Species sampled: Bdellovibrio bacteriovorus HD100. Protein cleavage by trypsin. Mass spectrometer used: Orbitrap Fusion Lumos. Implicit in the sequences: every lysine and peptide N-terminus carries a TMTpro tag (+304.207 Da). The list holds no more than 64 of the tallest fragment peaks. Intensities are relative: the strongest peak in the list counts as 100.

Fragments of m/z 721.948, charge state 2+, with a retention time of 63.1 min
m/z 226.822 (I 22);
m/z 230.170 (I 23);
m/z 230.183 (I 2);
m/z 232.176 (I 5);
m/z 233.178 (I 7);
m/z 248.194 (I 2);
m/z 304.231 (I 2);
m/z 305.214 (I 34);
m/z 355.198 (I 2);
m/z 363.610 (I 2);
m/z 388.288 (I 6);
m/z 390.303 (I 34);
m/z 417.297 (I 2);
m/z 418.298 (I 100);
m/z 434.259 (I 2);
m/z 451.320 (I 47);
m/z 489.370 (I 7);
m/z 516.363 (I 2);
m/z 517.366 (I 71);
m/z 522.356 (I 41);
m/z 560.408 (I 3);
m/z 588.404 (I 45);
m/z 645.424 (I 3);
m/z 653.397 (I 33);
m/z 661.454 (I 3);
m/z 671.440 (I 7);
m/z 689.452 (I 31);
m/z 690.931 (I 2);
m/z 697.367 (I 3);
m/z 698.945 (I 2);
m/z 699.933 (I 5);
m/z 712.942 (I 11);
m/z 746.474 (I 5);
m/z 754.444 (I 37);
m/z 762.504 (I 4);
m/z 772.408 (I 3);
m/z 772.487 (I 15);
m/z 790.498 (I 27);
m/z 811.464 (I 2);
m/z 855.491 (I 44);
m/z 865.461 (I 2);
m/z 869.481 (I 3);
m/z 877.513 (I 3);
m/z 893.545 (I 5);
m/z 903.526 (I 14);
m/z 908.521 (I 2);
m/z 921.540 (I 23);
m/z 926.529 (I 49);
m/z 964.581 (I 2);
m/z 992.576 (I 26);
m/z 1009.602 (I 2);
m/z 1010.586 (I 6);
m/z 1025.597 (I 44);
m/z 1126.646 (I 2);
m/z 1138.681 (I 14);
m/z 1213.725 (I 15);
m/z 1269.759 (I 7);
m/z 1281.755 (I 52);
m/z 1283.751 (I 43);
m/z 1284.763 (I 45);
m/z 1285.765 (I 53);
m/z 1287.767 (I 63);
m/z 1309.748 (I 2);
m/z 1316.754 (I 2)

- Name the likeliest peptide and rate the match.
  LVATTMAK
Conf.: 99%
Also possible: none

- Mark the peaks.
  305.214 = tag ion, 390.303 = a1, 418.298 = b1, 451.320 = y1, 489.370 = a2, 517.366 = b2, 522.356 = y2, 560.408 = a3, 588.404 = b3, 653.397 = y3, 661.454 = a4, 671.440 = b4-18, 689.452 = b4, 712.942 = p-18(2+), 754.444 = y4, 762.504 = a5, 772.487 = b5-18, 790.498 = b5, 855.491 = y5, 893.545 = a6, 903.526 = b6-18, 908.521 = y6-18, 921.540 = b6, 926.529 = y6, 964.581 = a7, 992.576 = b7, 1025.597 = y7

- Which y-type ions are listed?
  y1, y2, y3, y4, y5, y6 and y7.